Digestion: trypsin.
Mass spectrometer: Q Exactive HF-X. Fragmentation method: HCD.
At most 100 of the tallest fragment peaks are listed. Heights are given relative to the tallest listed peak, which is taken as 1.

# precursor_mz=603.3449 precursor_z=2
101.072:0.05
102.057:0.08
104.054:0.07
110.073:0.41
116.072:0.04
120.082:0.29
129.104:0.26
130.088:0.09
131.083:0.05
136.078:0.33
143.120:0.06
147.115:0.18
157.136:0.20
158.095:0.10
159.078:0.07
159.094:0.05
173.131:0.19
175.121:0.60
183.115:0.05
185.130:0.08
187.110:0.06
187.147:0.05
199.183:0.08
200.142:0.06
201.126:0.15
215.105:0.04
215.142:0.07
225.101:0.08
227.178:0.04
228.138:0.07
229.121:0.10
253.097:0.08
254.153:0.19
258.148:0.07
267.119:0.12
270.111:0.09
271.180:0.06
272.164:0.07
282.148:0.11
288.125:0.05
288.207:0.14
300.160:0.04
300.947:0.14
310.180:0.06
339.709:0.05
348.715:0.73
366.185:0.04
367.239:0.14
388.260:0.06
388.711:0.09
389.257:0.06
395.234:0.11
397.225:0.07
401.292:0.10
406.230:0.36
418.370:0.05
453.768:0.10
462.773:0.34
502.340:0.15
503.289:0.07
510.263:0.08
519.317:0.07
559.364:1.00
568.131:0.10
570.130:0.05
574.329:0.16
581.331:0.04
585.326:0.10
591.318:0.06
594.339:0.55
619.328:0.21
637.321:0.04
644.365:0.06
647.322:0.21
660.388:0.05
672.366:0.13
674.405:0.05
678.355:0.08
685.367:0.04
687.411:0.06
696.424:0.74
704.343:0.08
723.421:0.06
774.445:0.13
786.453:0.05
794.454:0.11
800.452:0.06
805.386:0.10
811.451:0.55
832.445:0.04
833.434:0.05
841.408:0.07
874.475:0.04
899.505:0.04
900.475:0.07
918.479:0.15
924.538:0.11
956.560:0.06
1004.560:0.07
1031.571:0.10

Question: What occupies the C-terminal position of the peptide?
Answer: R, that is, arginine.

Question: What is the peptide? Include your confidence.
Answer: [Gln->pyro-Glu]-QGILDHGTLLR
Confidence: firm

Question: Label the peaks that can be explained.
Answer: 101.072 [imm. Q], 110.073 [imm. H], 131.083 [int(GT-CO)], 158.095 [y1-NH3], 159.078 [int(GT)], 175.121 [y1], 187.147 [int(TL-CO)], 199.183 [int(IL-CO)], 201.126 [int(LD-CO)], 215.142 [int(TL)], 225.101 [int(DH-CO)], 227.178 [int(IL)], 229.121 [int(LD)], 253.097 [int(DH)], 254.153 [a3], 271.180 [y2-NH3], 272.164 [int(GTL)], 282.148 [b3], 288.207 [y2], 339.709 [y6-H2O++], 348.715 [y6++], 366.185 [int(LDH)], 367.239 [a4], 395.234 [b4], 397.225 [y7-H2O++], 401.292 [y3], 406.230 [y7++], 453.768 [y8-H2O++], 462.773 [y8++], 502.340 [y4], 510.263 [b5], 519.317 [y9++], 559.364 [y5], 594.339 [p-H2O++], 619.328 [a6], 647.322 [b6], 696.424 [y6], 704.343 [b7], 805.386 [b8], 811.451 [y7], 900.475 [b9-H2O], 918.479 [b9], 924.538 [y8], 1031.571 [b10]

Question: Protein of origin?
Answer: Glutamyl aminopeptidase (pepA, A0AB35G036, Leuconostoc gelidum), residues 251 to 261.

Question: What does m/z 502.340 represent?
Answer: It is y4 at m/z 502.340: the last 4 residues (TLLR), charge 1+.

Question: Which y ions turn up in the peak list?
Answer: y1, y2, y3, y4, y5, y6, y7, y8 and y9.